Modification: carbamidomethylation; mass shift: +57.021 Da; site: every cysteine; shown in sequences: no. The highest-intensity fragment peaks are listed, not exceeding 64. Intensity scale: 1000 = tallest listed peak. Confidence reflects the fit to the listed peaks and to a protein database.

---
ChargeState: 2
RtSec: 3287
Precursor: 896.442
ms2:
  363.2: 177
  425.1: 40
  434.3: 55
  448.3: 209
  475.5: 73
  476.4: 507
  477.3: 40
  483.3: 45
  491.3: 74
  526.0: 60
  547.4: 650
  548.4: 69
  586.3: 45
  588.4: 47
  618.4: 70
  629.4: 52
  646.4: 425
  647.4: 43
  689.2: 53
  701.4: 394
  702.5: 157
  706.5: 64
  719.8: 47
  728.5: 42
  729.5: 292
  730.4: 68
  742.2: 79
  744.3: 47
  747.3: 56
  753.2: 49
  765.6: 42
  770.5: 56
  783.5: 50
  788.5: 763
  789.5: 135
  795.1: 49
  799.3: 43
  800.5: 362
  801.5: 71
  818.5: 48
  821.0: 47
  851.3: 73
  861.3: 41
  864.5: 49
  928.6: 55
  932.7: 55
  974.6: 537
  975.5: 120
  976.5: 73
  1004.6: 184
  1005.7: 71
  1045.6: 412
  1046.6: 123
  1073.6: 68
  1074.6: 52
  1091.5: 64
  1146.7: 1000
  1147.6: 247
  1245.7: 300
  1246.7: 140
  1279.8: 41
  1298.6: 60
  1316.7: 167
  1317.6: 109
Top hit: (-17.03)-QHNIAVTAWSPLGSGDR
Est. probability: 99%
Explained intensity: 84%
Bond coverage: 10 of 16
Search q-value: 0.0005
Neutral mass: 1790.869 Da
Residues the ladder does not order: Q1-N3, P11-L12, S14-R17
Annotation: {"y4": 434.3, "y5 +G": 491.3, "y7 +PL": 701.4, "y8 +S": 788.5, "y9 +W": 974.6, "y10 +A": 1045.6, "y11 +T": 1146.7, "y12 +V": 1245.7, "y13 +A": 1316.7, "b3 +(-17.03)-QHN": 363.2, "b4 +I": 476.4, "b5 +A": 547.4, "b6 +V": 646.4, "b7 +T": 747.3, "b8 +A": 818.5, "b9 +W": 1004.6, "b10 +S": 1091.5, "y8-H2O": 770.5, "b6-NH3": 629.4, "b7-H2O": 729.5, "b8-H2O": 800.5, "b10-H2O": 1073.6, "a4": 448.3, "a6": 618.4, "b4 isotope": 477.3, "b5 isotope": 548.4, "b6 isotope": 647.4, "y7 isotope": 702.5, "y8 isotope": 789.5, "y9 isotope": 975.5, "b9 isotope": 1005.7, "y10 isotope": 1046.6, "y11 isotope": 1147.6, "y12 isotope": 1246.7, "y13 isotope": 1317.6}

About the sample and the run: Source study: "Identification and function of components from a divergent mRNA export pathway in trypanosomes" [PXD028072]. Taxon: Trypanosoma cruzi Dm28c. The proteins underwent trypsin digestion. The instrument was LTQ Orbitrap XL ETD. The fragment scans are low resolution (about ±0.5 m/z).